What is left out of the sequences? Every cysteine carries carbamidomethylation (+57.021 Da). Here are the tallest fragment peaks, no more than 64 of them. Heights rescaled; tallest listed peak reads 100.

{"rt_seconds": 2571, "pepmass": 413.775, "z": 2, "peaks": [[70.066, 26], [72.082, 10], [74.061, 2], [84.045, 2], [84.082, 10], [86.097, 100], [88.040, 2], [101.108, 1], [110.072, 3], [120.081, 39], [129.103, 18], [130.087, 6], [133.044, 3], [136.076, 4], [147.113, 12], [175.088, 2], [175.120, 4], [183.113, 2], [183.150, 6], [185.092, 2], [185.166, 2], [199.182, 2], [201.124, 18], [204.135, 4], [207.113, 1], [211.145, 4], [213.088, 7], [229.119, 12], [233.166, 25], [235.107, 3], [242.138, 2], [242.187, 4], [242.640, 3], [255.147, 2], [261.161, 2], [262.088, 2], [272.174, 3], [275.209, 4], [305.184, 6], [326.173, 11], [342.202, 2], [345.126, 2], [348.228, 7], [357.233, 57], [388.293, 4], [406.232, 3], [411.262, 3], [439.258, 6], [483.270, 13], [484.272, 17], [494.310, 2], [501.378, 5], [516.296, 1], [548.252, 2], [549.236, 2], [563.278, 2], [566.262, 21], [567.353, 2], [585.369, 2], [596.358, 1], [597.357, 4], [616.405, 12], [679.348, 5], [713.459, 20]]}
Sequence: LPDILKK [99%]
Modified residues: none
Molecular formula: C39H71N9O10
Calculated mass: 825.5324 Da
Explained intensity: 64%
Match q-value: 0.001
Neutral mass: 825.535 Da
Residues whose order the peaks leave open: none
Peak assignments:
147.113: y(1)
275.209: y(2)
388.293: y(3)
501.378: y(4)
616.405: y(5)
713.459: y(6)
357.233: y(6)^2
211.145: b(2)
326.173: b(3)
439.258: b(4)
129.103: y(1)-H2O
130.087: y(1)-NH3
348.228: y(6)-H2O^2
183.150: a(2)
411.262: a(4)
185.092: PD-CO internal
201.124: DI-CO internal
213.088: PD internal
229.119: DI internal
242.187: LK internal
342.202: DIL internal
567.353: PDILK internal
70.066: imm. P
84.082: imm. K-NH3
86.097: imm. L/I
88.040: imm. D
101.108: imm. K

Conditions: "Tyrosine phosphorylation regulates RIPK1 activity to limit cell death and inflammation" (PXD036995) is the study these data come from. Derived from Homo sapiens. The study asks how tyrosine phosphorylation of RIPK1 regulates TNF-induced cell death and inflammation. For the proteomics part, Flag-tagged human RIPK1 was overexpressed in HEK293T cells and immunoprecipitated to identify associated proteins, including candidate kinases, by LC-MS/MS of excised gel bands. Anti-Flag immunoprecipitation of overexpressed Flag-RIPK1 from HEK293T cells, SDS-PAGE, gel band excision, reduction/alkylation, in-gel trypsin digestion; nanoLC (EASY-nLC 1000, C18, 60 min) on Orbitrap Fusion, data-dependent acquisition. Sample conditions: strain: HEK293T; material: cells; genotype: overexpression of Flag-tagged human RIPK1; treatment: anti-Flag pull-down of Flag-RIPK1; extract: anti-Flag immunoprecipitate, in-gel tryptic digest. Enzymatic digestion was performed using trypsin. Fragmentation by HCD; spectra measured on Orbitrap Fusion.